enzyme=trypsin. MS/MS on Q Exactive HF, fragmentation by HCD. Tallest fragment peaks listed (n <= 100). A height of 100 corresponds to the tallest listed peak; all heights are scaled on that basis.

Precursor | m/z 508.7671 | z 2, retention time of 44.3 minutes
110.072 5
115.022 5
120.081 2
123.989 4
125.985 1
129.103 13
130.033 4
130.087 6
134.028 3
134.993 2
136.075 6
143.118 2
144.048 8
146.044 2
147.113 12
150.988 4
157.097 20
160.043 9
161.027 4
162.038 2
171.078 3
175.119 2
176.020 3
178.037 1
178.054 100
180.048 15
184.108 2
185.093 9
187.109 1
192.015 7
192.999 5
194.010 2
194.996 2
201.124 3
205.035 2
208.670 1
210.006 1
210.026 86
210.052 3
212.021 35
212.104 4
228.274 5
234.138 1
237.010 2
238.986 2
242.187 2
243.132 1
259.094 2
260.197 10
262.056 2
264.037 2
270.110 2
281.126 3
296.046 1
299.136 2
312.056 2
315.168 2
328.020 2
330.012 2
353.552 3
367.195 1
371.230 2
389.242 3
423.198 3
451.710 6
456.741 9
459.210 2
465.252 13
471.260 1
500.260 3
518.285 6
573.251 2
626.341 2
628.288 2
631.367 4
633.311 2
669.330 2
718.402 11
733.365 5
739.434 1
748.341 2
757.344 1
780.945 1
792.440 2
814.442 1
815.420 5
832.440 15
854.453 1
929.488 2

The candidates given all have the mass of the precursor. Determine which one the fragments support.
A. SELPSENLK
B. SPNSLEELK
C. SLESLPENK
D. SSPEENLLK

B
The counts of b and y ions that match are 5 for A, 13 for B, 4 for C and 5 for D.

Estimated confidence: confident
Peak annotations: 129.103 is y1-H2O; 130.087 is y1-NH3; 147.113 is y1; 157.097 is a2; 185.093 is b2; 242.187 is y2-H2O; 260.197 is y2; 281.126 is b3-H2O; 299.136 is b3; 315.168 is int(NSL); 371.230 is y3-H2O; 389.242 is y3; 456.741 is y8-NH3^2; 459.210 is int(SLEE); 465.252 is y8^2; 500.260 is p-NH3^2; 518.285 is y4; 628.288 is b6; 631.367 is y5; 718.402 is y6; 757.344 is b7; 814.442 is y7-H2O; 815.420 is y7-NH3; 832.440 is y7; 929.488 is y8